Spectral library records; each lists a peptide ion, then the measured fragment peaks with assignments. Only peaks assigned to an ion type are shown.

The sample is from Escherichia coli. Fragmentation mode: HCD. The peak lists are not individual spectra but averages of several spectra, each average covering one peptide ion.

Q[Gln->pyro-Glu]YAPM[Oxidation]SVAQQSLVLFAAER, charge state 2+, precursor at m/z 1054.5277
175.119	286	y1
245.095	493	internal PM[Oxidation]
304.164	103	y2
314.117	249	internal PM[Oxidation]S-H2O
332.127	174	internal PM[Oxidation]S
375.199	230	y3
431.196	99	internal PM[Oxidation]SV
443.193	233	b4
446.236	399	y4
590.229	162	b5
593.305	374	y5
659.249	121	b6-H2O
706.391	504	y6
758.325	197	b7-H2O
805.458	239	y7
881.960	274	y16²⁺
918.539	131	y8
1005.573	367	y9
1133.631	330	y10
1261.688	365	y11
1332.729	999	y12
1431.790	172	y13
1518.823	222	y14
Chance of being right: 0.99

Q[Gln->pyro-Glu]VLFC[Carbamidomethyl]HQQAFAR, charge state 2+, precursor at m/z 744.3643
110.072	553	immonium H
120.081	999	immonium F
158.093	118	y1-NH3
175.119	481	y1
183.113	105	a2
246.155	110	y2
324.192	188	b3
429.223	163	y7²⁺
464.264	149	y4
509.238	128	y8²⁺
582.773	99	y9²⁺
592.323	220	y5
703.359	92	y6-NH3
720.380	374	y6
1017.469	325	y8
1164.538	108	y9
Chance of being right: 0.99

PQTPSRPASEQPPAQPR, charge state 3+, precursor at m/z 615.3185
101.071	302	immonium Q
102.055	106	immonium E
112.087	153	immonium R-NH3
158.093	147	y1-NH3
169.097	153	internal PA
171.113	130	internal TP-CO
175.119	583	y1
185.092	135	internal PS
198.124	399	a2
199.108	130	internal TP
202.119	100	internal QT-CO
226.119	933	b2
230.114	113	internal QT
255.145	295	y2-NH3
258.109	136	internal EQ
272.173	197	y2
284.664	101	y5²⁺
299.172	90	a3
327.168	206	b3
333.190	230	y6²⁺
442.242	124	internal TPSR
471.267	102	y4
568.323	584	y5
648.348	166	y6-NH3
665.374	931	y6
750.883	136	y14-NH3²⁺
759.395	999	y14²⁺
793.434	190	y7
801.413	211	y15-NH3²⁺
809.919	836	y15²⁺
826.413	108	b16-H2O²⁺
864.944	203	y16-H2O²⁺
865.440	416	y16-NH3²⁺
873.948	591	y16²⁺
1009.507	100	y9
1023.526	109	a10
1051.526	105	b10
1177.596	448	y11
Chance of being right: 0.99

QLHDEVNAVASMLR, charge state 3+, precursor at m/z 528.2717
158.092	78	y1-NH3
175.119	217	y1
186.087	29	internal NA
219.080	25	internal SM
253.094	48	internal HD
271.177	93	y2-NH3
272.107	58	internal ASM-H2O
288.203	74	y2
290.117	38	internal ASM
303.137	39	b5-H2O²⁺
361.199	28	b3-H2O
362.182	34	b3-NH3
379.208	35	b3
382.136	40	internal HDE
402.219	31	y3-NH3
409.693	78	b7-H2O²⁺
418.698	73	b7²⁺
445.213	35	b8-H2O²⁺
445.704	62	b8-NH3²⁺
454.218	27	b8²⁺
476.224	46	b4-H2O
477.211	77	b4-NH3
481.198	23	internal HDEV
494.236	29	b4
506.276	344	y4
559.302	66	y5-H2O
560.297	31	y5-H2O+i
577.313	999	y5
605.268	54	b5-H2O
606.254	126	b5-NH3
623.278	91	b5
676.382	193	y6
694.344	23	a6
704.338	33	b6-H2O
705.320	60	b6-NH3
722.346	119	b6
747.417	80	y7
818.378	38	b7-H2O
819.364	82	b7-NH3
836.389	103	b7
861.460	32	y8
889.415	43	b8-H2O
890.405	99	b8-NH3
907.428	136	b8
Chance of being right: 0.99